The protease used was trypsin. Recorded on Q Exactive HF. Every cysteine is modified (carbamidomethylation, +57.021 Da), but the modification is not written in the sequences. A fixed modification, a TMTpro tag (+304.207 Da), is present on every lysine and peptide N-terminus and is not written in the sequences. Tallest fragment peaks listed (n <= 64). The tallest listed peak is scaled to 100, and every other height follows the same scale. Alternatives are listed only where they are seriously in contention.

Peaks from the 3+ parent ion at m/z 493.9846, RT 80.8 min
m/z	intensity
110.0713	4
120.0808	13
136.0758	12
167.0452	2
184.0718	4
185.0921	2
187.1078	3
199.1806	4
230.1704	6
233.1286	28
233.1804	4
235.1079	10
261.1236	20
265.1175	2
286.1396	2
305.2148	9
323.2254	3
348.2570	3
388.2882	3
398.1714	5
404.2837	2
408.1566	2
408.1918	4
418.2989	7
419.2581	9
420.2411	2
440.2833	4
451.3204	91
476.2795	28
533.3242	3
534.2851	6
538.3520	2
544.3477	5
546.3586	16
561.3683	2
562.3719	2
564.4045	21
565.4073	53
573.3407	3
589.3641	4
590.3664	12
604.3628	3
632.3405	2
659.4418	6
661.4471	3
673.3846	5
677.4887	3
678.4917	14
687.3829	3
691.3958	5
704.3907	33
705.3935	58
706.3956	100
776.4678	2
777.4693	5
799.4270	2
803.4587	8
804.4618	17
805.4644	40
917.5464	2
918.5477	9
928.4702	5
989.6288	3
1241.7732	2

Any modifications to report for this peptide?
Negative.

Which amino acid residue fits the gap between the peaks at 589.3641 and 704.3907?
The spacing comes out at 115.0266. That corresponds to aspartate (D), residue mass 115.0269.

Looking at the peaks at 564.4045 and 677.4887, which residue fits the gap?
Between the peaks lies a gap of 113.0842, matching leucine or isoleucine (L/I), for which the residue mass is 113.0841.

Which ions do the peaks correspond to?
451.3204 -> y1+ | 564.4045 -> y2+ | 677.4887 -> y3+ | 419.2581 -> b1+ | 476.2795 -> b2+ | 589.3641 -> b3+ | 704.3907 -> b4+ | 803.4587 -> b5+ | 561.3683 -> a3+ | 286.1396 -> internal GLD | 305.2148 -> intact tag

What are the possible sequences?
NGLDVLLK
Est. probability: 99%
Lower-ranked matches: none found

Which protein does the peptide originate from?
Mitochondrial 2-oxoglutarate/malate carrier protein (Slc25a11, P97700), residues 261 to 268.